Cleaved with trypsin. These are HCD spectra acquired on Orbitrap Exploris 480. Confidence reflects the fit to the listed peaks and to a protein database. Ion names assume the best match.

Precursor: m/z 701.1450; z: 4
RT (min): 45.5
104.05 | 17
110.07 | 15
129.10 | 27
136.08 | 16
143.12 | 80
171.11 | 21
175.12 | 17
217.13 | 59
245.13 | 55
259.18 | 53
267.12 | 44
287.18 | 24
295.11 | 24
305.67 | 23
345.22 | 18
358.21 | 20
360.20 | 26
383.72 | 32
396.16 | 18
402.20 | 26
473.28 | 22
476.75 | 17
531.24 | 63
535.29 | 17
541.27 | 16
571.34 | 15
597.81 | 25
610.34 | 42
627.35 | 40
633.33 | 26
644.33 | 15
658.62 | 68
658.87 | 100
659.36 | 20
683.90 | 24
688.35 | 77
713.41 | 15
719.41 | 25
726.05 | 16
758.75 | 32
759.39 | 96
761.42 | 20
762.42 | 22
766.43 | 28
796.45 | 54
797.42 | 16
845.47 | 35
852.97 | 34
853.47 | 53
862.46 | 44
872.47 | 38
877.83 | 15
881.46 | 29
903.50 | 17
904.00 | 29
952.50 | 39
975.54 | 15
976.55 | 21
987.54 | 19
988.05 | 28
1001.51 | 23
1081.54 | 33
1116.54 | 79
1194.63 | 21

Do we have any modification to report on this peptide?
None.

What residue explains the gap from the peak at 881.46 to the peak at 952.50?
The gap equals 71.04 and corresponds to alanine (A), which has a residue mass of 71.04.

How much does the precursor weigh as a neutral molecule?
2800.551 Da, found by subtracting 1.00728 from the m/z and multiplying the difference by 4.

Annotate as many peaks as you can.
y1 (175.12), y3 (360.20), y4 (473.28), y5 (610.34), y5^2 (305.67), y7 (766.43), y7^2 (383.72), y8 (881.46), y9 (952.50), y9^2 (476.75), y10 (1081.54), y10^2 (541.27), y11 (1194.63), y11^2 (597.81), y12^2 (633.33), y21^3 (758.75), y22^3 (796.45), y23^3 (845.47), y24^3 (877.83), y24^4 (658.62), b2 (171.11), a2 (143.12), int(IPF) (358.21), imm H (110.07), y24^4+i (658.87)

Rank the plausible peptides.
GIPFIVNNRIDLALALEADGVHIGQR
Estimated probability: 99%